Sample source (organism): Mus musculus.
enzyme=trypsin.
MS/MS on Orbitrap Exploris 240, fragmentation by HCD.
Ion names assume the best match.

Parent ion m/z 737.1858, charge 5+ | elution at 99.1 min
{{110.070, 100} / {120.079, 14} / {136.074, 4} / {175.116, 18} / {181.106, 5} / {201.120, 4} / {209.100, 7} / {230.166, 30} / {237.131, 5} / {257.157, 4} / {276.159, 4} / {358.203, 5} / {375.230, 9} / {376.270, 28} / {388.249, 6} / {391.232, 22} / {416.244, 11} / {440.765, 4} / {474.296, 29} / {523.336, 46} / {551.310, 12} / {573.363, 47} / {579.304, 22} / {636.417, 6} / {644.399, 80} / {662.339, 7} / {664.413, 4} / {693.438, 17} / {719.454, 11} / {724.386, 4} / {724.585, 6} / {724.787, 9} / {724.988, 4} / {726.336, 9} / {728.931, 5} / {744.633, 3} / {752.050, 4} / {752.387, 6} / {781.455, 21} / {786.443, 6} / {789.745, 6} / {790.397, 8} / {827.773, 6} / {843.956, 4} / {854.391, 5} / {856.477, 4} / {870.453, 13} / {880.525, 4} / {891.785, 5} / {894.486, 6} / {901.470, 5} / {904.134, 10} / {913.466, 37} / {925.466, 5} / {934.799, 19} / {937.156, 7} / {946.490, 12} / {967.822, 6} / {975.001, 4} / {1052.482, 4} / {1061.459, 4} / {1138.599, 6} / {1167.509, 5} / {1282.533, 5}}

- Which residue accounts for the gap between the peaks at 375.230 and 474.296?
  The gap amounts to 99.066; the matching residue is valine (V) at residue mass 99.068.

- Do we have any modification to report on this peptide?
  Yes, this peptide carries a TMT 6/10/11-plex tag on the N-terminus, oxidation on M3, a TMT 6/10/11-plex tag on K10 and a TMT 6/10/11-plex tag on K12.

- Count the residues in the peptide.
  24 residues long.

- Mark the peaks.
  [(110.070, "imm(H)"), (120.079, "imm(F)"), (136.074, "imm(Y)"), (175.116, "y1"), (181.106, "internal-HA-CO"), (201.120, "internal-VT"), (209.100, "internal-HA"), (230.166, "cleaved tag"), (237.131, "internal-VH"), (257.157, "y2-NH3"), (358.203, "y3-NH3"), (375.230, "y3"), (388.249, "a1"), (391.232, "y7^2+"), (416.244, "b1"), (440.765, "y8^2+"), (474.296, "y4"), (551.310, "a2"), (573.363, "y5"), (579.304, "b2"), (644.399, "y6"), (662.339, "b3-CH4SO"), (724.386, "precursor-CH4SO^5+"), (724.585, "precursor-CH4SO^5+ 13C"), (724.787, "precursor-CH4SO^5+ 13C2"), (724.988, "precursor-CH4SO^5+ 13C3"), (726.336, "b3"), (781.455, "y7"), (790.397, "b4-CH4SO"), (854.391, "b4"), (880.525, "y8"), (891.785, "b15^3+"), (894.486, "y19^3+"), (934.799, "b16^3+"), (967.822, "b17^3+"), (1052.482, "b6-CH4SO"), (1138.599, "y10"), (1167.509, "b7-CH4SO"), (1282.533, "b8-CH4SO")]

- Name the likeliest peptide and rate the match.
  - [TMT6plex]-WYM[Oxidation]QFDDDEK[TMT6plex]QK[TMT6plex]LIEEVHAVVTVR | 99%